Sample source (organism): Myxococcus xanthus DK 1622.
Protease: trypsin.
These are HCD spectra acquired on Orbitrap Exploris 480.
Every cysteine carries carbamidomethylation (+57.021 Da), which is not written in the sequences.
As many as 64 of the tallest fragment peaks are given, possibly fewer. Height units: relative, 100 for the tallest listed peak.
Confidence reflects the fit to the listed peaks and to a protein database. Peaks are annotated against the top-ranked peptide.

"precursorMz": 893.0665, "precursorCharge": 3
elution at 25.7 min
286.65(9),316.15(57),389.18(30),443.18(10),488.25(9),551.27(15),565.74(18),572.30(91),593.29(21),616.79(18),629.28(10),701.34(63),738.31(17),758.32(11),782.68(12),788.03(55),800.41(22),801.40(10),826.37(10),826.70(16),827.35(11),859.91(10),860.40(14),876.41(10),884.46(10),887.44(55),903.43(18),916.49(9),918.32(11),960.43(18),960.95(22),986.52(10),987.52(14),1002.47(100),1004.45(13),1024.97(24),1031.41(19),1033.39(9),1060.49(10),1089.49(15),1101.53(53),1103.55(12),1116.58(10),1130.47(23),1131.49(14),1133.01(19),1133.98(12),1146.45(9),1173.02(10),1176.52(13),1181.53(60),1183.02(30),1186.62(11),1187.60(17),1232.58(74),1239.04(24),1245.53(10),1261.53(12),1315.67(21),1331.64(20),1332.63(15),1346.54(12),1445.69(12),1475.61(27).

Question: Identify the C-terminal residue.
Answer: R (arginine).

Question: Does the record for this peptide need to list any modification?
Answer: No modifications to list.

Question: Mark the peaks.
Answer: 572.30: y4 | 286.65: y4^2+ | 701.34: y5 +E | 800.41: y6 +V | 887.44: y7 +S | 1002.47: y8 +D | 1101.53: y9 +V | 551.27: y9^2+ | 1232.58: y10 +M | 616.79: y10^2+ | 1331.64: y11 +V | 859.91: y15^2+ | 903.43: y16^2+ +S | 960.43: y17^2+ +N | 1024.97: y18^2+ +E | 1089.49: y19^2+ +E | 1133.01: y20^2+ +S | 1181.53: y21^2+ +P | 788.03: y21^3+ | 1239.04: y22^2+ +D | 316.15: b3 +SLD | 629.28: b6 +PSE | 758.32: b7 +E | 1346.54: b13 | 1173.02: y21-NH3^2+ | 443.18: PSEE internal

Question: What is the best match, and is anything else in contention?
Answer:
1. SLDPSEENSGGCLVMVDSVEPYHR, probability 99%